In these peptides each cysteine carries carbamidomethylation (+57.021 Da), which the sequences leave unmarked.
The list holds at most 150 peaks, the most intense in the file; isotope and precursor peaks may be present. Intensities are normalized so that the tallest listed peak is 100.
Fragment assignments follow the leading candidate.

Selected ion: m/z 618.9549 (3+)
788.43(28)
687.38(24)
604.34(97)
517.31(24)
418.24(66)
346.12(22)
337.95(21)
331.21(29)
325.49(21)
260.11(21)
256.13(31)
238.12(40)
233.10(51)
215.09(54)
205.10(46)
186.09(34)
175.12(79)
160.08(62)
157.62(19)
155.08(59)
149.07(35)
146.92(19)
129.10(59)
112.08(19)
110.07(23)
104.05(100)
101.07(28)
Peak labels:
101.07,immonium Q
104.05,immonium M
155.08,internal-PG
175.12,y1
186.09,internal-QG
205.10,a2
215.09,b2-H2O
233.10,b2
238.12,internal-PGT-H2O
256.13,internal-PGT
260.11,internal-MQ
331.21,y3
346.12,b3-H2O
418.24,y4
517.31,y5
604.34,y6
687.38,y7-CH4SO
788.43,y8-CH4SO
Interpretation: MTMQGGAPGTATM(+15.99)SVSGVR (90%)
Mods: oxidation on M13
Monoisotopic mass: 1853.8434 Da
Precursor error: -0.3 ppm
Bonds covered: 6 of 18
Taxon: Cupriavidus necator

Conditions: The biological material was derived from Cupriavidus necator H16. Sample conditions: strain: Re2058/pCB113 (derived from H16); material: promoter pull-down eluate from crude protein extract; medium: mineral salts medium with canola oil and urea; treatment: promoter DNA pull-down. Enzyme used for proteolysis: trypsin. The spectra were recorded on Q Exactive HF. Where isotope peaks gave a fragment's charge, it was converted to its singly charged m/z.